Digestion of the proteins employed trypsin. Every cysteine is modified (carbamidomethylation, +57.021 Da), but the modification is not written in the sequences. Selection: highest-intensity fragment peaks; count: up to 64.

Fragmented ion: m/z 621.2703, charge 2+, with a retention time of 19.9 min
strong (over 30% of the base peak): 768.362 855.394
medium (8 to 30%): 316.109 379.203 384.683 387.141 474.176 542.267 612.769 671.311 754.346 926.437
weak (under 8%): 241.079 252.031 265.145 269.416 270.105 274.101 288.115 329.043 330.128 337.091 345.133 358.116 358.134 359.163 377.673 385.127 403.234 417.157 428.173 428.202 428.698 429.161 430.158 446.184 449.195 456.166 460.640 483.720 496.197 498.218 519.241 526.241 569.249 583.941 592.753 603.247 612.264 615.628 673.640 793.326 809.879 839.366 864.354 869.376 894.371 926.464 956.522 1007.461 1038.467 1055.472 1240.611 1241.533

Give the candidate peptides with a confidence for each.
GEEASPEYFGR
Confidence in the match: 0.99
Other possibilities: none close

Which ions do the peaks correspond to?
379.203 y3, 542.267 y4, 671.311 y5, 768.362 y6, 384.683 y6++, 855.394 y7, 428.202 y7++, 926.437 y8, 1055.472 y9, 592.753 y10++, 316.109 b3, 387.141 b4, 474.176 b5, 1038.467 y9-NH3, 519.241 y9-H2O++, 456.166 b5-H2O, 288.115 a3, 446.184 a5, 612.264 precursor-H2O++, 612.769 precursor-NH3++, 1241.533 precursor, 330.128 internal EEA, 417.157 internal EEAS

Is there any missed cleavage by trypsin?
It has none.